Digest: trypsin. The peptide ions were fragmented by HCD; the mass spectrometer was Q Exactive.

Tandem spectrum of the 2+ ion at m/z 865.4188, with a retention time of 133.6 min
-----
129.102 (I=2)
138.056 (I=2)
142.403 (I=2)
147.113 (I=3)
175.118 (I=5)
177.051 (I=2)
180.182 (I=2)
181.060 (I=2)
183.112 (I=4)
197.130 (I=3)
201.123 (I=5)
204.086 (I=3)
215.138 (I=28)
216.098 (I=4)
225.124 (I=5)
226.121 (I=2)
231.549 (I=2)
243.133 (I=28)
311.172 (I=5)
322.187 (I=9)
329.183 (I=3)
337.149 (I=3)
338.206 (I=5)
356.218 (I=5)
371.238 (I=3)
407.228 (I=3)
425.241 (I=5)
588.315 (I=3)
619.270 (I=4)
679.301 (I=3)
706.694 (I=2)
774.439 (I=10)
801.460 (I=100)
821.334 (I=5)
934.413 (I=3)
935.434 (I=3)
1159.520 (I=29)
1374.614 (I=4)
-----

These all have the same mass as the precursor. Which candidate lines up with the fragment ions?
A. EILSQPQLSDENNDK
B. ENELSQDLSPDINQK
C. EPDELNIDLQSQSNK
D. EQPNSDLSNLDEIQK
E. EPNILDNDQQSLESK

A

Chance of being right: 99%
Peak labels:
ion	m/z
y1-H2O+	129.10
y1+	147.11
internal LS-H2O	183.11
internal LS	201.12
a2+	215.14
internal SQ	216.10
b2-H2O+	225.12
internal QP	226.12
b2+	243.13
internal LSQ-H2O	311.17
internal LSQ	329.18
b3-H2O+	338.21
b3+	356.22
b4-H2O+	425.24
y5+	619.27
y12-NH3++	679.30
y7+	821.33
y8+	934.41
y10+	1159.52
y12+	1374.61